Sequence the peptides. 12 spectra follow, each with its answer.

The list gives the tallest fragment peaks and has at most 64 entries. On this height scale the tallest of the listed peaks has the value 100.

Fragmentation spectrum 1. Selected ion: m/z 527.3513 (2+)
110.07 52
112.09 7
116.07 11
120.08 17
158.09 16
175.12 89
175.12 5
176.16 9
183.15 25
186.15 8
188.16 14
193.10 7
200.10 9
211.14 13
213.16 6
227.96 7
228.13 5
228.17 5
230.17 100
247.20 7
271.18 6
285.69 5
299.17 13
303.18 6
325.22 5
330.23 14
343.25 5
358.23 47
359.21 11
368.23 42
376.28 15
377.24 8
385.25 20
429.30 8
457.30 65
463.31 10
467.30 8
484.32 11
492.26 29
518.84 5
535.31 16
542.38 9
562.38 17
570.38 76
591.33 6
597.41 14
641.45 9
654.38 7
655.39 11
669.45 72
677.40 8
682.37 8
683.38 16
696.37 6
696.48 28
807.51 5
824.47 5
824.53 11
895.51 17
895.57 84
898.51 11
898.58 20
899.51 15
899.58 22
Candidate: [TMT6plex]-QVIVPIR
Certainty: 0.99
Mods: a TMT 6/10/11-plex tag on the N-terminus
Precursor mass error: -2.7 ppm
Cleavages seen: 5 of 6
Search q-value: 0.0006
Fragment matches:
  112.09 Imm-R-NH3
  158.09 y1-NH3+
  175.12 y1+
  183.15 PI-CO internal
  211.14 PI internal
  213.16 VI internal
  230.17 intact tag
  271.18 y2-NH3+
  330.23 a1+
  358.23 b1+
  368.23 y3-NH3+
  385.25 y3+
  429.30 a2+
  457.30 b2+
  467.30 y4-NH3+
  484.32 y4+
  518.84 p-NH3++
  542.38 a3+
  570.38 b3+
  597.41 y5+
  641.45 a4+
  669.45 b4+
  696.48 y6+

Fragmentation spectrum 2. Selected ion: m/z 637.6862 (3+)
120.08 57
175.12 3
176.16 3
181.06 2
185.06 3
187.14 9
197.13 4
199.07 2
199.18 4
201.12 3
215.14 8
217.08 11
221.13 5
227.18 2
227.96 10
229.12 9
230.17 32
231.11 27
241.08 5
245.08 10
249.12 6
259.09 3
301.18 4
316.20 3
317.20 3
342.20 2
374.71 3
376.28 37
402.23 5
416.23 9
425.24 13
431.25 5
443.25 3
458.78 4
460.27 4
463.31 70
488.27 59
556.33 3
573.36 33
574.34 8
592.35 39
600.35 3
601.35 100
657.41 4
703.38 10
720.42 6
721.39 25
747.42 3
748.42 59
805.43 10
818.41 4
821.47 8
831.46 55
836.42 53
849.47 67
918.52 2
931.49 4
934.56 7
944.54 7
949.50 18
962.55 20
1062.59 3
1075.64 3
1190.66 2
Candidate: [TMT6plex]-SNGIFTLLDEESK[TMT6plex]
Certainty: 0.99
Mods: a TMT 6/10/11-plex tag on the N-terminus and a TMT 6/10/11-plex tag on K13
Precursor mass error: -1.8 ppm
Cleavages seen: 12 of 12
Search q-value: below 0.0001
Fragment matches:
  120.08 Imm-F
  187.14 TL-CO internal
  197.13 TL-H2O internal
  199.07 ES-H2O internal
  199.18 LL-CO internal
  201.12 LD-CO internal
  215.14 TL internal
  217.08 ES internal
  221.13 FT-CO internal
  227.18 LL internal
  229.12 LD internal
  230.17 intact tag
  231.11 FT-H2O internal
  241.08 EE-H2O internal
  245.08 DE internal
  249.12 FT internal
  259.09 EE internal
  317.20 b1+
  342.20 LLD internal
  376.28 y1+
  431.25 b2+
  443.25 TLLD internal
  460.27 a3+
  463.31 y2+
  488.27 b3+
  573.36 a4+
  574.34 y3-H2O+
  592.35 y3+
  601.35 b4+
  703.38 y4-H2O+
  720.42 a5+
  721.39 y4+
  748.42 b5+
  818.41 y5-H2O+
  821.47 a6+
  831.46 b6-H2O+
  836.42 y5+
  849.47 b6+
  931.49 y6-H2O+
  934.56 a7+
  944.54 b7-H2O+
  949.50 y6+
  962.55 b7+
  1062.59 y7+
  1075.64 b8+
  1190.66 b9+

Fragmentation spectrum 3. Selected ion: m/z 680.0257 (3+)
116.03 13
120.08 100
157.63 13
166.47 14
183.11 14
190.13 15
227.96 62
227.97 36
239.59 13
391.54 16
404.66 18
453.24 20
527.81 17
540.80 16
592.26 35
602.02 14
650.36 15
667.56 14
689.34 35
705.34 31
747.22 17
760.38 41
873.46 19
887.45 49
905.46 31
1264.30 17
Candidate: [TMT6plex]-DSC[Carbamidomethyl]LVTFLLAGISC[Carbamidomethyl]PR
Certainty: 0.90
Mods: a TMT 6/10/11-plex tag on the N-terminus, carbamidomethylation on C3 and carbamidomethylation on C14
Precursor mass error: -1.8 ppm
Cleavages seen: 6 of 15
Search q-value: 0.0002
Fragment matches:
  120.08 Imm-F
  592.26 b3+
  689.34 y6+
  705.34 b4+
  760.38 y7+
  873.46 y8+
  887.45 b6-H2O+
  905.46 b6+

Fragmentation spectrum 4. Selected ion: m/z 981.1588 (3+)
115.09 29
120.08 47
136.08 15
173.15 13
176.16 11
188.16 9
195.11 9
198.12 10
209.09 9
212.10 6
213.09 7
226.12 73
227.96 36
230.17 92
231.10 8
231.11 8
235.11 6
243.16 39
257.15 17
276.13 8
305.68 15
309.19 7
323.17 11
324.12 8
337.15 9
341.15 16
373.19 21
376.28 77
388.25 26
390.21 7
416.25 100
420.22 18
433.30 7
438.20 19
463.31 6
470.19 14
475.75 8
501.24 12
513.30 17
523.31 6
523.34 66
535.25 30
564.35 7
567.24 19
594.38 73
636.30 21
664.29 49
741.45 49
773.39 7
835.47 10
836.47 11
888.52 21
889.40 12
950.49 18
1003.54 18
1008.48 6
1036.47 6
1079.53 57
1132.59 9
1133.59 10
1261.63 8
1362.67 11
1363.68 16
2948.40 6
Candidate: [TMT6plex]-WPPPQDEPQFQTEEDFFAFK[TMT6plex]
Certainty: 0.90
Mods: a TMT 6/10/11-plex tag on the N-terminus and a TMT 6/10/11-plex tag on K20
Precursor mass error: +5.8 ppm
Cleavages seen: 14 of 19
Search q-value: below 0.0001
Fragment matches:
  120.08 Imm-F
  195.11 PP internal
  198.12 PQ-CO internal
  213.09 TE-H2O internal
  226.12 PQ internal
  230.17 intact tag
  231.10 TE internal
  276.13 QF internal
  323.17 PPQ internal
  341.15 PQD internal
  373.19 PQF internal
  376.28 y1+
  388.25 a1+
  416.25 b1+
  420.22 PPPQ internal
  438.20 PPQD internal
  470.19 PQDE internal
  501.24 PQFQ internal
  513.30 b2+
  523.34 y2+
  535.25 PPPQD internal
  567.24 PPQDE internal
  594.38 y3+
  664.29 PPPQDE internal
  741.45 y4+
  835.47 b5+
  888.52 y5+
  950.49 b6+
  1003.54 y6+
  1079.53 b7+
  1132.59 y7+
  1133.59 y7+ isotope
  1261.63 y8+
  1362.67 y9+
  1363.68 y9+ isotope

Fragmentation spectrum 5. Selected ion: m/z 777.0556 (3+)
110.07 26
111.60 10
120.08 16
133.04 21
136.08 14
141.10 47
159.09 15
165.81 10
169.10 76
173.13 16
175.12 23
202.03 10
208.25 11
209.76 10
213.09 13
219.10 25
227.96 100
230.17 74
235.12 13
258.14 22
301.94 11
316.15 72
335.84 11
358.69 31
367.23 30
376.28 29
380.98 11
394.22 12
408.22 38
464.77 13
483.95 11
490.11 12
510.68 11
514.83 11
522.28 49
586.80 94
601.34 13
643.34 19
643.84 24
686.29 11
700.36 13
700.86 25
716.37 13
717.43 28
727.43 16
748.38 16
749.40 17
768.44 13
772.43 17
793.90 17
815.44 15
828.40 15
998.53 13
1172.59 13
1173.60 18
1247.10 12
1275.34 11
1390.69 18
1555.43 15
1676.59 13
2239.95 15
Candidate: [TMT6plex]-HPHDVIDELNEGSIEVPAE
Certainty: 0.99
Mods: a TMT 6/10/11-plex tag on the N-terminus
Precursor mass error: +0.6 ppm
Cleavages seen: 11 of 18
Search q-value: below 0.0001
Fragment matches:
  110.07 Imm-H
  219.10 y2+
  230.17 intact tag
  258.14 GSI internal
  316.15 y3+
  358.69 b4++
  367.23 b1+
  408.22 b5++
  464.77 b6++
  522.28 b7++
  586.80 b8++
  601.34 b3+
  643.34 b9++
  643.84 b9++ isotope
  700.36 b10++
  716.37 b4+
  815.44 b5+
  828.40 b13-NH3++
  1172.59 b8+
  1173.60 b8+ isotope

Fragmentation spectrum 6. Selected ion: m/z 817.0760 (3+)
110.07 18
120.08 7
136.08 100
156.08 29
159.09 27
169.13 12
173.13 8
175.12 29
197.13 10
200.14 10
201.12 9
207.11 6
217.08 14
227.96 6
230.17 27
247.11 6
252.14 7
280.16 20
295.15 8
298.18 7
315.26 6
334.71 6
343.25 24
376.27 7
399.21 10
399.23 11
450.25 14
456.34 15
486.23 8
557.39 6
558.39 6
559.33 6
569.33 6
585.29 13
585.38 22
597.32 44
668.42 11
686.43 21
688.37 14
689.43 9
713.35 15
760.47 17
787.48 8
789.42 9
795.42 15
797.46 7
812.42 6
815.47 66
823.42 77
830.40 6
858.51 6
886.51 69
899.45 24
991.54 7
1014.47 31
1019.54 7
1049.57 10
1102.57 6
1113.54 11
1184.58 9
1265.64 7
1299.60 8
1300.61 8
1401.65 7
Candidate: [TMT6plex]-ILETEAYTDAVDSVQWSHR
Certainty: 0.99
Mods: a TMT 6/10/11-plex tag on the N-terminus
Precursor mass error: -2.5 ppm
Cleavages seen: 17 of 18
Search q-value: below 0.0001
Fragment matches:
  110.07 Imm-H
  136.08 Imm-Y
  159.09 Imm-W
  175.12 y1+
  217.08 TD internal
  230.17 intact tag
  295.15 y2-NH3+
  315.26 a1+
  343.25 b1+
  399.21 y3+
  456.34 b2+
  557.39 a3+
  585.29 y4+
  585.38 b3+
  668.42 b4-H2O+
  686.43 b4+
  713.35 y5+
  787.48 a5+
  797.46 b5-H2O+
  812.42 y6+
  815.47 b5+
  858.51 a6+
  886.51 b6+
  899.45 y7+
  1014.47 y8+
  1049.57 b7+
  1113.54 y9+
  1184.58 y10+
  1265.64 b9+
  1299.60 y11+
  1300.61 y11+ isotope

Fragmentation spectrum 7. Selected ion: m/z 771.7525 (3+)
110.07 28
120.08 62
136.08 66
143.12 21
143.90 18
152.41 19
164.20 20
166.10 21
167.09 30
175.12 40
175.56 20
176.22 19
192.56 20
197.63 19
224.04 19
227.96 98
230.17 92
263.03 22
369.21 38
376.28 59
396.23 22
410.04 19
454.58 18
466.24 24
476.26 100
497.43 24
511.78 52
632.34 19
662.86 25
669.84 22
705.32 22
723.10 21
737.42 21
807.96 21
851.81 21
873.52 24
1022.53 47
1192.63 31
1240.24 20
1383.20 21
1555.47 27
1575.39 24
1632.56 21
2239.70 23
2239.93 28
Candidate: [TMT6plex]-HELQVDAVAVGAILSDYQR
Certainty: 0.90
Mods: a TMT 6/10/11-plex tag on the N-terminus
Precursor mass error: +1.3 ppm
Cleavages seen: 5 of 18
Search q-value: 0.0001
Fragment matches:
  110.07 Imm-H
  136.08 Imm-Y
  175.12 y1+
  230.17 intact tag
  369.21 b4++
  466.24 y3+
  476.26 b6++
  511.78 b7++
  737.42 b4+

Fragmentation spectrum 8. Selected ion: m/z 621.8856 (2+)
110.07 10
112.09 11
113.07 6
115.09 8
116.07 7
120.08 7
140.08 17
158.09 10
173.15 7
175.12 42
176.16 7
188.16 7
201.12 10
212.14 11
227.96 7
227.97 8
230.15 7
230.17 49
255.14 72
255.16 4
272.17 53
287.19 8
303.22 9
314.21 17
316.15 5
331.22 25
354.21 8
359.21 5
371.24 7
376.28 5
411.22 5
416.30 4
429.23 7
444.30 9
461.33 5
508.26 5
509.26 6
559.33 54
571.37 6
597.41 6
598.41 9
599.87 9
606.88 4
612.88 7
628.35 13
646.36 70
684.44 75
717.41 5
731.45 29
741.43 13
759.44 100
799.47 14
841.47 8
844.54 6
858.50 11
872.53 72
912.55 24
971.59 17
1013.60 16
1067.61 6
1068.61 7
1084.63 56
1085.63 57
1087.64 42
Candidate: [TMT6plex]-TLDSILVPR
Certainty: 0.99
Mods: a TMT 6/10/11-plex tag on the N-terminus
Precursor mass error: +1.6 ppm
Cleavages seen: 8 of 8
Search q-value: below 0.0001
Fragment matches:
  112.09 Imm-R-NH3
  158.09 y1-NH3+
  175.12 y1+
  201.12 SI internal
  230.17 intact tag
  255.14 y2-NH3+
  272.17 y2+
  303.22 a1+
  314.21 SIL internal
  316.15 LDS internal
  331.22 b1+
  354.21 y3-NH3+
  371.24 y3+
  416.30 a2+
  429.23 LDSI internal
  444.30 b2+
  559.33 b3+
  597.41 y5+
  612.88 p-H2O++
  628.35 b4-H2O+
  646.36 b4+
  684.44 y6+
  731.45 a5+
  741.43 b5-H2O+
  759.44 b5+
  799.47 y7+
  844.54 a6+
  872.53 b6+
  912.55 y8+
  971.59 b7+

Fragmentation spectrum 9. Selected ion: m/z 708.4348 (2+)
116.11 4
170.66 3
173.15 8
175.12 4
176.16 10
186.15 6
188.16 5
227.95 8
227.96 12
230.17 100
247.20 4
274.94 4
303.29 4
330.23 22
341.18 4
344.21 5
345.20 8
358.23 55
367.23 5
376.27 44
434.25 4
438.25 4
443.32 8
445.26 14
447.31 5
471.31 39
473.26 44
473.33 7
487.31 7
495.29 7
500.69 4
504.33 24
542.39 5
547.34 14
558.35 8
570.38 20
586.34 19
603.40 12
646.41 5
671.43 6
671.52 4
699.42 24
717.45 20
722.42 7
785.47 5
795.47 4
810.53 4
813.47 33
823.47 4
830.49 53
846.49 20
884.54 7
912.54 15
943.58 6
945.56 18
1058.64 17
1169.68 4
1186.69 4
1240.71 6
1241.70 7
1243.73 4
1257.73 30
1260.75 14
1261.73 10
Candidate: [TMT6plex]-QLVENVQK[TMT6plex]
Certainty: 0.99
Mods: a TMT 6/10/11-plex tag on the N-terminus and a TMT 6/10/11-plex tag on K8
Precursor mass error: +0.1 ppm
Cleavages seen: 7 of 7
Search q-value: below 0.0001
Fragment matches:
  230.17 intact tag
  330.23 a1+
  358.23 b1+
  376.27 y1+
  443.32 a2+
  471.31 b2+
  487.31 y2-NH3+
  504.33 y2+
  542.39 a3+
  570.38 b3+
  603.40 y3+
  671.43 a4+
  699.42 b4+
  717.45 y4+
  785.47 a5+
  813.47 b5+
  846.49 y5+
  884.54 a6+
  912.54 b6+
  945.56 y6+
  1058.64 y7+

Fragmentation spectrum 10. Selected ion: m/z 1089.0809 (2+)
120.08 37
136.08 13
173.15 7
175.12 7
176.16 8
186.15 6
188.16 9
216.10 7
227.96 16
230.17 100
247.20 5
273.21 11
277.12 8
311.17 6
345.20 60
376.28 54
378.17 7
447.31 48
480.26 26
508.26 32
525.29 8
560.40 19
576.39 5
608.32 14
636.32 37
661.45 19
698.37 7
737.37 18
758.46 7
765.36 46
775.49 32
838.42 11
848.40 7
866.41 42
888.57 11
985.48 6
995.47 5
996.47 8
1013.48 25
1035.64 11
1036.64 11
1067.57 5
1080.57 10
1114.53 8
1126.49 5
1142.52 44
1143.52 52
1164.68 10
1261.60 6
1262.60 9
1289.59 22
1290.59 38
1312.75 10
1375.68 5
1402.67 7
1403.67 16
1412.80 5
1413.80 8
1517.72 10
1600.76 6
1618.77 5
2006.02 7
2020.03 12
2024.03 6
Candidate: [TMT6plex]-DYQETFEFINTLAK[TMT6plex]
Certainty: 0.99
Mods: a TMT 6/10/11-plex tag on the N-terminus and a TMT 6/10/11-plex tag on K14
Precursor mass error: +0.7 ppm
Cleavages seen: 13 of 13
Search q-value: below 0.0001
Fragment matches:
  120.08 Imm-F
  136.08 Imm-Y
  216.10 NT internal
  230.17 intact tag
  277.12 FE internal
  345.20 b1+
  376.28 y1+
  378.17 ETF internal
  447.31 y2+
  480.26 a2+
  508.26 b2+
  560.40 y3+
  608.32 a3+
  636.32 b3+
  661.45 y4+
  737.37 a4+
  758.46 y5-NH3+
  765.36 b4+
  775.49 y5+
  838.42 a5+
  848.40 b5-H2O+
  866.41 b5+
  888.57 y6+
  985.48 a6+
  995.47 b6-H2O+
  1013.48 b6+
  1035.64 y7+
  1036.64 y7+ isotope
  1080.57 p-NH3++
  1114.53 a7+
  1142.52 b7+
  1143.52 b7+ isotope
  1164.68 y8+
  1261.60 a8+
  1289.59 b8+
  1402.67 b9+
  1412.80 y10+
  1413.80 y10+ isotope

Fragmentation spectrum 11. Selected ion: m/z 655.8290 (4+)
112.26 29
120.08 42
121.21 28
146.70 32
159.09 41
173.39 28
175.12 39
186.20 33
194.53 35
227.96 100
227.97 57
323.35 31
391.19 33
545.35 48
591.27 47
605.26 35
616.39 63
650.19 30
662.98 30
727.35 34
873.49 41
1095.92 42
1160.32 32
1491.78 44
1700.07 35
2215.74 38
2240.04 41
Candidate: [TMT6plex]-TTLAEQLQAEIELC[Carbamidomethyl]AEAEESR
Certainty: 0.90
Mods: a TMT 6/10/11-plex tag on the N-terminus and carbamidomethylation on C14
Precursor mass error: -1.2 ppm
Cleavages seen: 6 of 20
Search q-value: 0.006
Fragment matches:
  175.12 y1+
  391.19 y3+
  545.35 b3+
  591.27 y5+
  616.39 b4+
  873.49 b6+

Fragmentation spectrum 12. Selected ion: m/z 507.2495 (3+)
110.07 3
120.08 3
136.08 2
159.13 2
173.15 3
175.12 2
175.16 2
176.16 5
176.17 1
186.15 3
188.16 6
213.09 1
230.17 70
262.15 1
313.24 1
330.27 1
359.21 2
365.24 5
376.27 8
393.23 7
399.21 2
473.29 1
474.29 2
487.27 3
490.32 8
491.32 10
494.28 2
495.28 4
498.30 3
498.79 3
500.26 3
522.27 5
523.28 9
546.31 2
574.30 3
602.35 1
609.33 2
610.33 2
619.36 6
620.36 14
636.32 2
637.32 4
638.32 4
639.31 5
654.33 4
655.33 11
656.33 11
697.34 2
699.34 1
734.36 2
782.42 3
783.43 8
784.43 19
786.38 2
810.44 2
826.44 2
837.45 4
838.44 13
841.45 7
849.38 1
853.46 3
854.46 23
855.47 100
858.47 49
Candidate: [TMT6plex]-EQSPDSFTHSR
Certainty: 0.90
Mods: a TMT 6/10/11-plex tag on the N-terminus
Precursor mass error: +0.1 ppm
Cleavages seen: 9 of 10
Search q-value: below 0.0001
Fragment matches:
  110.07 Imm-H
  120.08 Imm-F
  175.12 y1+
  230.17 intact tag
  262.15 y2+
  359.21 b1+
  399.21 y3+
  487.27 b2+
  500.26 y4+
  546.31 a3+
  574.30 b3+
  654.33 b4-NH3+
  734.36 y6+
  786.38 b5+
  849.38 y7+

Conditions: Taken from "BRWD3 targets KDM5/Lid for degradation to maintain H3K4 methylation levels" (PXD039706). Species of origin: Drosophila melanogaster. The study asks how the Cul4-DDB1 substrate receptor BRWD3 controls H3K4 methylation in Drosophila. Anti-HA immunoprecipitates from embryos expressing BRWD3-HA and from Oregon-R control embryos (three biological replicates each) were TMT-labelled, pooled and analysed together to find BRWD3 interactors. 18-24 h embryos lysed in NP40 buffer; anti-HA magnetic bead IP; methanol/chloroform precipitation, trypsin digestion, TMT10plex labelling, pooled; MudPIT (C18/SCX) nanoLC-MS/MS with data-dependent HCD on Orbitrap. The sample: material: embryos; time: 18-24 h after egg laying; extract: anti-HA immunoprecipitation; mixed conditions: BRWD3-HA IP and Oregon-R control IP, 3 replicates each. The enzyme used for digestion was trypsin. The mass spectrometer used was Orbitrap Fusion, with HCD as the fragmentation method.